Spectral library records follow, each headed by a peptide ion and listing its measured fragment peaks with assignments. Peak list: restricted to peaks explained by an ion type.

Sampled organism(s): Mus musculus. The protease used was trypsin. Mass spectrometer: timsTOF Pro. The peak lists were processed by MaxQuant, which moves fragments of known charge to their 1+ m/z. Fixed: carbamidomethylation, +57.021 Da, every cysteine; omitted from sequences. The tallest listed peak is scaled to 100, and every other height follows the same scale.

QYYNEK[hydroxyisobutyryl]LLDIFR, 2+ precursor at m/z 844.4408
[1687.866 100] = prec
[1396.744 7] = y10
[1349.652 2] = b10-NH3
[1233.700 7] = y9
[1121.558 3] = b8-NH3
[1119.639 4] = y8
[1025.489 3] = b7
[1008.469 4] = b7-NH3
[990.593 12] = y7
[912.417 2] = b6
[895.378 10] = b6-NH3
[776.464 24] = y6
[698.280 7] = b5
[681.249 15] = b5-NH3
[663.380 23] = y5
[569.237 3] = b4
[550.297 17] = y4
[455.192 4] = b3
[438.173 3] = b3-NH3
[435.268 4] = y3
[322.186 6] = y2
[292.127 3] = b2
[264.132 2] = a2
Reliability: 0.90